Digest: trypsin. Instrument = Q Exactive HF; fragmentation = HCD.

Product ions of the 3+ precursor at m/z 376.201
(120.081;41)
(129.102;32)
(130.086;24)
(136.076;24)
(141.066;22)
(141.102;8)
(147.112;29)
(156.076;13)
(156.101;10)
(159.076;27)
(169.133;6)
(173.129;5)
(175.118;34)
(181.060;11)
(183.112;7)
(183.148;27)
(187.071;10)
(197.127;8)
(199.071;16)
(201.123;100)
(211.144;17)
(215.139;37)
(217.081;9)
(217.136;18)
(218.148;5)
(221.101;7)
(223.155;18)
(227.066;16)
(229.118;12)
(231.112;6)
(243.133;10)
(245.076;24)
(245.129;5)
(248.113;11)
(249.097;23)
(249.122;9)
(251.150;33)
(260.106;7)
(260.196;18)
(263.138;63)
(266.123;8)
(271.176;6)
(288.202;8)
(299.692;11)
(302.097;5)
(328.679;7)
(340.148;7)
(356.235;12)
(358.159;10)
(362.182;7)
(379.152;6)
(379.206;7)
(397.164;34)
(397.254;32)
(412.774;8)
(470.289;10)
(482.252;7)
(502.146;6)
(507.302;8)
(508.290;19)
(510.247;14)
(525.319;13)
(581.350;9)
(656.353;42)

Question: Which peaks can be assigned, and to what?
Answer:
ion	m/z
y1-H2O	129.10
y1-NH3	130.09
y1	147.11
a2	215.14
b2	243.13
y2	260.20
y5²⁺	328.68
b3-H2O	340.15
b3	358.16
int QHL	379.21
int MQH	397.16
y3	397.25
y4-H2O	507.30
y4-NH3	508.29
int IMQH	510.25
y5	656.35

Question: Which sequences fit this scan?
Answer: LEDIMQHLK
Assignment confidence: confident, 99%
Could also be: none